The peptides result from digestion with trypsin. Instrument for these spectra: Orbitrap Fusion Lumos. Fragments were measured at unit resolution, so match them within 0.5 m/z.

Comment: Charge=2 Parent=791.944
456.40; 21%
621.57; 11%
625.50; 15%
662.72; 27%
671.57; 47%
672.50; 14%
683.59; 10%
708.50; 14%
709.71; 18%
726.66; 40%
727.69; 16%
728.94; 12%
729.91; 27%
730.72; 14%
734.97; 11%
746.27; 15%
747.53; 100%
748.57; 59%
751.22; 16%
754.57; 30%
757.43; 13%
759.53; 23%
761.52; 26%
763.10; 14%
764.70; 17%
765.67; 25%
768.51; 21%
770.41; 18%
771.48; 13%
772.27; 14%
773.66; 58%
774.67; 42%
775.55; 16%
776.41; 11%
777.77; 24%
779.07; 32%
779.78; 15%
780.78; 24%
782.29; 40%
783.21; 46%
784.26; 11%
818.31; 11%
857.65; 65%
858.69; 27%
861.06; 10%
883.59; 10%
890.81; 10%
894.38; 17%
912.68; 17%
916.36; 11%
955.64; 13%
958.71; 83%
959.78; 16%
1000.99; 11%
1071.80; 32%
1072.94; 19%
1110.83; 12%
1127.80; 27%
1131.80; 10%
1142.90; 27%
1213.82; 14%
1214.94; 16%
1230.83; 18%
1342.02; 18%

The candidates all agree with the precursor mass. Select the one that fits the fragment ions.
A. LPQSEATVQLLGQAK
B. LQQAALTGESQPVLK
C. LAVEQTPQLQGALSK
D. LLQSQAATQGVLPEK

Option: B; peptide: LQQAALTGESQPVLK. Matched b and y ions stand at 3 for A, 14 for B, 1 for C and 2 for D.

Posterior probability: 0.99
Fragment ions:
456.40	y4
625.50	b6
671.57	y6
672.50	y6 isotope
708.50	b7-H2O
726.66	b7
727.69	b7 isotope
765.67	b8-H2O
783.21	p-H2O++
857.65	y8
858.69	y8 isotope
912.68	b9
958.71	y9
959.78	y9 isotope
1071.80	y10
1072.94	y10 isotope
1127.80	b11
1142.90	y11
1213.82	y12
1342.02	y13